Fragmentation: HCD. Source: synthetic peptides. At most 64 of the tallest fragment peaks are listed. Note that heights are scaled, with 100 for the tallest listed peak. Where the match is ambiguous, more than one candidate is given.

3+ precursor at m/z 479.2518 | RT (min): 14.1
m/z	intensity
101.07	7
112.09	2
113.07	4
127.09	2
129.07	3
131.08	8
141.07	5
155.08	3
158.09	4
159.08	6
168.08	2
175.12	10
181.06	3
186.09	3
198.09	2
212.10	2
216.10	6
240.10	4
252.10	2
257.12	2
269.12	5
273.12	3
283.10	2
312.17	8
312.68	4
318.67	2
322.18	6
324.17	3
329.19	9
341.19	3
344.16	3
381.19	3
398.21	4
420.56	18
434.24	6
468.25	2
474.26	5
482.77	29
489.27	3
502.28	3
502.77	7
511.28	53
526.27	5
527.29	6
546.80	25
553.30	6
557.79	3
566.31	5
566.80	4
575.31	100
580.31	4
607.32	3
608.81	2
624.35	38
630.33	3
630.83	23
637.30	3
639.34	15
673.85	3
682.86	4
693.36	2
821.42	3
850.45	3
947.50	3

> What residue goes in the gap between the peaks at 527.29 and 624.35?
The gap is 97.06, which matches proline (P), residue mass 97.05.

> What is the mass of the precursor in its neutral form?
1434.734 Da, where the mass equals 3 times (m/z − 1.00728).

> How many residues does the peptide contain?
Number of residues: 15.

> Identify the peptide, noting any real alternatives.
ASQGAGPSRPPTPGR (confidence 99%)

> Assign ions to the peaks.
175.12 y1
329.19 y3
527.29 y5
624.35 y6
312.68 y6(2+)
434.24 y8(2+)
482.77 y9(2+)
511.28 y10(2+)
546.80 y11(2+)
575.31 y12(2+)
639.34 y13(2+)
682.86 y14(2+)
159.08 b2
344.16 b4
158.09 y1-NH3
312.17 y3-NH3
607.32 y6-NH3
850.45 y8-NH3
947.50 y9-NH3
474.26 y9-NH3(2+)
502.28 y10-H2O(2+)
502.77 y10-NH3(2+)
566.31 y12-H2O(2+)
566.80 y12-NH3(2+)
630.33 y13-H2O(2+)
630.83 y13-NH3(2+)
673.85 y14-H2O(2+)
141.07 b2-H2O
269.12 b3-H2O
131.08 a2
127.09 int GP-CO
129.07 int GA
155.08 int GP
186.09 int QG
198.09 int SQ-H2O
216.10 int SQ
257.12 int QGA
273.12 int SQG
341.19 int PSR
398.21 int GPSR
101.07 Imm-Q
112.09 Imm-R-NH3

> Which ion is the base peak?
m/z 575.31 represents y12(2+), namely the last 12 residues (GAGPSRPPTPGR), charge 2+.

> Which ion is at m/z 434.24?
m/z: 434.24 | Ion: y8(2+) | Description: the last 8 residues (SRPPTPGR), charge 2+

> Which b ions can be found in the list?
b2 and b4.

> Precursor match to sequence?
Theoretical m/z 479.2515; mass error +0.6 ppm.